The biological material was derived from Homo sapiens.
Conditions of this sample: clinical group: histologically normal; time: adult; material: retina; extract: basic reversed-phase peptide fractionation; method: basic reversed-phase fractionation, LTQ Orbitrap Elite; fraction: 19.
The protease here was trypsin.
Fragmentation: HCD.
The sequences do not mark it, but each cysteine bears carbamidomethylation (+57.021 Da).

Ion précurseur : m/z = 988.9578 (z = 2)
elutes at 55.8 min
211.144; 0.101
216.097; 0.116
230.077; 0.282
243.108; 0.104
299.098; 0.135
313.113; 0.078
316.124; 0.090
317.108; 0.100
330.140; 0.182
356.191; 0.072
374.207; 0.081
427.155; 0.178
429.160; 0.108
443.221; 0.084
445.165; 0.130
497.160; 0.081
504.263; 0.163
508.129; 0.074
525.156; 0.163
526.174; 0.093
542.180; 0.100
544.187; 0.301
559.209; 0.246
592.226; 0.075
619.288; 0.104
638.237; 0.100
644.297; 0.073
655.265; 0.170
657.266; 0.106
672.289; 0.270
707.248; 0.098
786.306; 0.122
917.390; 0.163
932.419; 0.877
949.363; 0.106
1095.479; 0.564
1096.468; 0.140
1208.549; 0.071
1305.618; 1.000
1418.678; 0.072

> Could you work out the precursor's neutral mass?
Applying (m/z − 1.00728) × 2 yields 1975.901 Da.

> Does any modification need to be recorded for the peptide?
No, nothing to report.

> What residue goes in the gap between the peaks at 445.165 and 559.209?
A residue mass of 114.043, that of asparagine (N), matches the observed gap of 114.044.

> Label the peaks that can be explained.
504.26 (y4), 619.29 (y5), 932.42 (y8), 1095.48 (y9), 1208.55 (y10), 1305.62 (y11), 1418.68 (y12), 230.08 (b2), 317.11 (b3), 445.17 (b4), 559.21 (b5), 672.29 (b6), 644.30 (y11-H2O^2), 299.10 (b3-H2O), 427.16 (b4-H2O), 542.18 (b5-NH3), 655.27 (b6-NH3), 211.14 (LP internal), 216.10 (SQ internal), 243.11 (QN internal), 330.14 (SQN internal), 356.19 (QNL internal), 374.21 (PIY internal), 429.16 (PSED internal), 443.22 (SQNL internal), 544.19 (PSEDD internal), 657.27 (PSEDDI internal)

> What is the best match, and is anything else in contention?
* NDSQNLPIYPSEDDIEK - near certain